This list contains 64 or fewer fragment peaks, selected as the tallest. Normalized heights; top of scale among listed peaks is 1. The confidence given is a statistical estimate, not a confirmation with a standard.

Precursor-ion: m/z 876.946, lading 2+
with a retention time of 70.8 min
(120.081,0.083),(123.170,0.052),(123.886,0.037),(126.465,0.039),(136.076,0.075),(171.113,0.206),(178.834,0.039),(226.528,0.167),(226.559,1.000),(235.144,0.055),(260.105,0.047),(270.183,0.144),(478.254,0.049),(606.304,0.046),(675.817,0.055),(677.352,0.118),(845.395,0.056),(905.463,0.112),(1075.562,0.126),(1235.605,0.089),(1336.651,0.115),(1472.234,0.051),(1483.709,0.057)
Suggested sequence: VAVFTC(cam)GLDIAQTETK (confidence 99%)
Modifications: carbamidomethylation on C6
Chemical formula: C76H125N19O26S
Intensity explained: 41%
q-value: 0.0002
Order not shown by the fragments: V1-A2, G7-L8, D9-I10, T13-K16
Marked peaks:
y4+ 478.254
y5+ +Q 606.304
y6+ +A 677.352
y8+ +DI 905.463
y10+ +GL 1075.562
y11+ +C(cam) 1235.605
y12+ +T 1336.651
y13+ +F 1483.709
b2+ +VA 171.113
b3+ +V 270.183
F immonium 120.081

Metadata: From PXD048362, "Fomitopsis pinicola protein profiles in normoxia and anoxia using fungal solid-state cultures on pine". The biological source of the sample is Fomitopsis pinicola. The sample was digested using trypsin. The mass spectrometer used for acquisition was Orbitrap Exploris 480.